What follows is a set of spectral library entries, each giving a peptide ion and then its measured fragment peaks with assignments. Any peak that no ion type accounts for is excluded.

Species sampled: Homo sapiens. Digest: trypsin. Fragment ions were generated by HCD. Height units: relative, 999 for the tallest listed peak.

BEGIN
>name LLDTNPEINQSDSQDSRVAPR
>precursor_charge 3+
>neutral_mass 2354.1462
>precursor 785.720
* 101.071/143 "imm Q"
* 102.055/138 "imm E"
* 175.119/407 "y1"
* 189.087/108 "int(DT-CO)"
* 198.087/88 "int(TN-H2O)"
* 199.071/152 "int(DT-H2O)"
* 199.108/223 "int(PE-CO)"
* 199.180/656 "a2"
* 212.103/137 "int(NP)"
* 216.098/143 "int(TN)"
* 217.082/186 "int(DT)"
* 227.102/345 "int(PE)"
* 227.175/244 "b2"
* 255.145/99 "y2-NH3"
* 272.171/143 "y2"
* 313.113/104 "int(DTN-H2O)"
* 331.124/98 "int(DTN)"
* 340.187/93 "int(PEI)"
* 342.201/171 "b3"
* 343.207/286 "y3"
* 508.268/301 "y9²⁺"
* 600.292/93 "y11-H2O²⁺"
* 685.409/330 "y6"
* 730.346/289 "y13²⁺"
* 851.407/111 "y15²⁺"
* 890.932/89 "y16-H2O²⁺"
* 891.425/189 "y16-NH3²⁺"
* 899.936/999 "y16²⁺"
* 998.492/113 "y9-NH3"
* 1007.483/150 "y18²⁺"
* 1015.524/181 "y9"
* 1064.988/177 "y19²⁺"
END
ID confidence: almost certain

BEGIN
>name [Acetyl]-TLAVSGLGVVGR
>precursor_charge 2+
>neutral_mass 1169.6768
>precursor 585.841
* 116.069/117 "a1"
* 143.117/85 "int(AV-CO)"
* 158.091/40 "y1-NH3"
* 171.111/49 "int(AV)"
* 175.117/214 "y1"
* 229.152/183 "a2"
* 232.138/42 "y2"
* 239.137/632 "b2-H2O"
* 257.147/93 "b2"
* 258.143/43 "int(AVS)"
* 310.173/496 "b3-H2O"
* 328.182/80 "b3"
* 331.206/41 "y3"
* 430.273/51 "y4"
* 487.294/182 "y5"
* 600.378/65 "y6"
* 657.399/337 "y7"
* 726.417/39 "y8-H2O"
* 727.404/32 "y8-NH3"
* 744.429/999 "y8"
* 843.497/429 "y9"
* 896.526/30 "y10-H2O"
* 914.532/757 "y10"
END
ID confidence: highly likely

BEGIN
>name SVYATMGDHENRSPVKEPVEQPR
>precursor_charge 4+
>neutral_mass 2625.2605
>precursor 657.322
* 101.071/120 "imm Q"
* 102.055/94 "imm E"
* 110.072/287 "imm H"
* 136.076/802 "imm Y"
* 155.081/67 "int(AT-H2O)"
* 159.113/999 "a2"
* 169.133/110 "int(PV-CO)"
* 173.092/60 "int(AT)"
* 175.119/213 "y1"
* 187.108/220 "b2"
* 197.128/84 "int(PV)"
* 199.108/54 "int(EP-CO)"
* 207.113/198 "int(YA-CO)"
* 209.091/117 "int(EP-H2O)"
* 226.118/180 "int(QP)"
* 227.102/76 "int(EP)"
* 235.107/124 "int(YA)"
* 255.145/65 "y2-NH3"
* 272.172/81 "y2"
* 318.147/56 "int(YAT-H2O)"
* 336.156/83 "int(YAT)"
* 350.172/57 "b3"
* 363.202/95 "y6²⁺"
* 400.230/75 "y3"
* 529.272/107 "y4"
* 628.340/72 "y5"
* 725.393/519 "y6"
* 814.062/67 "y21³⁺"
* 854.434/134 "y7"
* 901.471/139 "y15²⁺"
* 901.967/170 "y15²⁺+i"
* 982.541/77 "y8"
* 987.493/108 "y17²⁺"
* 1053.017/56 "y18²⁺"
END
ID confidence: almost certain